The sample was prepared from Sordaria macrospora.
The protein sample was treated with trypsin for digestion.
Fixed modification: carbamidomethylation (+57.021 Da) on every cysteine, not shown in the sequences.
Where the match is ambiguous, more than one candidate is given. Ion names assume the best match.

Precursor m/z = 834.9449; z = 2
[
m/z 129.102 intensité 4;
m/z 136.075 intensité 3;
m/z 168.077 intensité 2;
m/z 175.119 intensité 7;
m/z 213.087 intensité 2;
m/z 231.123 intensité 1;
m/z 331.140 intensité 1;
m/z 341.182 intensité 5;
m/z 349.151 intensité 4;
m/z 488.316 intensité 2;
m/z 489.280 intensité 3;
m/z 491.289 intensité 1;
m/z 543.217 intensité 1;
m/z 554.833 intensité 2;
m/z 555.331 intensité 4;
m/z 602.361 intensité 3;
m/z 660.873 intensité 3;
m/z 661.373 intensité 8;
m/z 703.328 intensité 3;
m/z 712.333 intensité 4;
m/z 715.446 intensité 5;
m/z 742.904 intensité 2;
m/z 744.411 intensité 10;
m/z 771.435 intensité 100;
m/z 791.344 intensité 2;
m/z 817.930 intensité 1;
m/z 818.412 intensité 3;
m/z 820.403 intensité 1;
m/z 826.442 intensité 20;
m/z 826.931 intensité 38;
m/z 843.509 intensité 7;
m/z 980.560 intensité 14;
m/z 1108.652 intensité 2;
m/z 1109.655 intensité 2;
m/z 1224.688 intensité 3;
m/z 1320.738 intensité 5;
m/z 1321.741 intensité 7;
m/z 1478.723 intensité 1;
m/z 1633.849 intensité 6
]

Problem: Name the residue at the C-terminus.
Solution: Arginine (R).

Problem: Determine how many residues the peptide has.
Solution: Its length is 14 residues.

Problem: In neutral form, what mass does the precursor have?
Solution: Applying (m/z − 1.00728) × 2 yields 1667.875 Da.

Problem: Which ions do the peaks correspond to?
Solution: 980.560 y8; 843.509 y7; 1321.741 y11 13C; 175.119 y1; 341.182 PDK internal; 715.446 y6; 1320.738 y11; 349.151 b3; 489.280 y4; 602.361 y5; 136.075 Y immonium; 660.873 y11(2+); 1109.655 y9 13C; 1108.652 y9; 168.077 b2-H2O; 554.833 y9(2+); 543.217 b5-H2O; 331.140 b3-H2O

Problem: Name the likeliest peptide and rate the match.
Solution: QGYPDKHQILSQVR, probability 99%

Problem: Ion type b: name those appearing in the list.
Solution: b3.

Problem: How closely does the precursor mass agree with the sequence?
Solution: We calculate m/z 834.9445, so the error is +0.5 ppm.